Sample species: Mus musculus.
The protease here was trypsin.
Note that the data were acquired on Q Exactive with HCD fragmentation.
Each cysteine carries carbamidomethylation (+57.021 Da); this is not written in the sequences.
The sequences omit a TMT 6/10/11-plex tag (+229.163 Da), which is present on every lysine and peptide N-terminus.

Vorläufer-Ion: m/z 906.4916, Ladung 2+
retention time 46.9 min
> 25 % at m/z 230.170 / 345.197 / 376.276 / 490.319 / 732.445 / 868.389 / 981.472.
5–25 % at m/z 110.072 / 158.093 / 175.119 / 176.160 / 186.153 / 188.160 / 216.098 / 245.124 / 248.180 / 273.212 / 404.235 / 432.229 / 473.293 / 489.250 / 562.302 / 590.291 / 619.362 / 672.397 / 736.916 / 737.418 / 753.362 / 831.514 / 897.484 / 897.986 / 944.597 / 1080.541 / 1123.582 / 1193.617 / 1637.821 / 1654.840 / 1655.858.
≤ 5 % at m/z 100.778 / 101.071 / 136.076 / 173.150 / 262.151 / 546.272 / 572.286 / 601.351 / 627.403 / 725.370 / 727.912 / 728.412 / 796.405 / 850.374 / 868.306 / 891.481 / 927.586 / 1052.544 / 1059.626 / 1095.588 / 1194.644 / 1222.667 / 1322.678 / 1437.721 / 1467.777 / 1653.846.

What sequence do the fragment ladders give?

Precursor neutral mass is 1810.969 Da (m/z 906.4916, charge state 2+).

Reading from the C-terminal end, the y series starts at water plus a proton (19.018):
y1 376.276: +357.258 = K(+229.16)
y2 490.319: +114.043 = N
y3 619.362: +129.043 = E
y4 732.445: +113.083 = L/I
y5 831.514: +99.069 = V
y6 944.597: +113.083 = L/I
y7 1059.626: +115.029 = D
y 1467.777: +408.151 = a stretch of undetermined residues
Whole peptide (MH+) minus the last y ion: 344.20 = D with the terminal +229.16

b-ion ladder, read starting at the N-terminus, from a single proton (1.007):
b1 345.197: +344.190 = D with the terminal +229.16
b2 432.229: +87.032 = S
b3 489.250: +57.021 = G
b5 753.362: +264.112 = a gap, perhaps T + Y
b6 868.389: +115.027 = D
b7 981.472: +113.083 = L/I
b8 1080.541: +99.069 = V
b9 1193.617: +113.076 = L/I
b10 1322.678: +129.061 = E
Gap from the last b ion to MH+ - H2O: 471.29 = a gap, perhaps K(+229.16) + N

Together the steps give DSG<gap 264.112>DLVLENK, with each open stretch written as its mass. L stands for leucine or isoleucine, which have the same mass.

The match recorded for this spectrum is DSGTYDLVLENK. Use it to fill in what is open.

TY weighs 264.111, for the gap of 264.112.
Its calculated mass is 1810.972 Da, and the precursor gives 1810.969.

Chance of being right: 0.99
Ion assignments:
| m/z | ion |
|---|---|
| 136.076 | Imm-Y |
| 230.170 | intact tag |
| 345.197 | b1 |
| 376.276 | y1 |
| 404.235 | a2 |
| 432.229 | b2 |
| 473.293 | y2-17 |
| 489.250 | b3 |
| 490.319 | y2 |
| 572.286 | b4-18 |
| 601.351 | y3-18 |
| 619.362 | y3 |
| 725.370 | a5 |
| 732.445 | y4 |
| 753.362 | b5 |
| 831.514 | y5 |
| 850.374 | b6-18 |
| 868.389 | b6 |
| 897.484 | p-18^2 |
| 897.986 | p-17^2 |
| 944.597 | y6 |
| 981.472 | b7 |
| 1052.544 | a8 |
| 1059.626 | y7 |
| 1080.541 | b8 |
| 1193.617 | b9 |
| 1322.678 | b10 |
| 1467.777 | y11 |